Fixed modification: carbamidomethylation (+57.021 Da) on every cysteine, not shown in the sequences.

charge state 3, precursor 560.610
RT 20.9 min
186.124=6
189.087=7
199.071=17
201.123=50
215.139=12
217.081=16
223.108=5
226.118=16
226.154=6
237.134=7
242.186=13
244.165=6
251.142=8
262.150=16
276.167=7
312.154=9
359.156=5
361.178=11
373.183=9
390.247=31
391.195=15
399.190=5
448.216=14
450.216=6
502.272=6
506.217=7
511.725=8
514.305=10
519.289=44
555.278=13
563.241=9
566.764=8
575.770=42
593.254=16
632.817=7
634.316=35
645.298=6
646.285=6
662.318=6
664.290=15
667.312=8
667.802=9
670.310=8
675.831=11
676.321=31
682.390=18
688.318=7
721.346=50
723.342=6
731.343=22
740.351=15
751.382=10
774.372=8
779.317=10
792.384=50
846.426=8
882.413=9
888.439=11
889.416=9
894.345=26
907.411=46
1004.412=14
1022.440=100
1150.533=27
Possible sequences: {"SLESLKDDASDESRK": "99%"}
Calculated monoisotopic mass: 1678.8010 Da | Explained intensity: 64% | Backbone bonds with an ion: 10 of 14 | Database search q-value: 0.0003 | Measured neutral mass: 1678.808 Da
Matched peaks: 390.247 is y3 +SRK; 519.289 is y4 +E; 634.316 is y5 +D; 721.346 is y6 +S; 361.178 is y6++; 792.384 is y7 +A; 907.411 is y8 +D; 1022.440 is y9 +D; 511.725 is y9++; 1150.533 is y10 +K; 575.770 is y10++; 675.831 is y12++ +SL; 740.351 is y13++ +E; 201.123 is b2 +SL; 888.439 is b8; 251.142 is y4-H2O++; 774.372 is y7-H2O; 566.764 is y10-H2O++; 667.312 is y12-NH3++; 731.343 is y13-H2O++; 312.154 is b3-H2O; 399.190 is b4-H2O; 189.087 is int. ES-CO; 199.071 is int. ES-H2O; 217.081 is int. ES; 242.186 is int. LK; 359.156 is int. KDD; 373.183 is int. ESR

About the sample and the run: Cleaved with trypsin. Instrument: Q Exactive; fragmentation: HCD.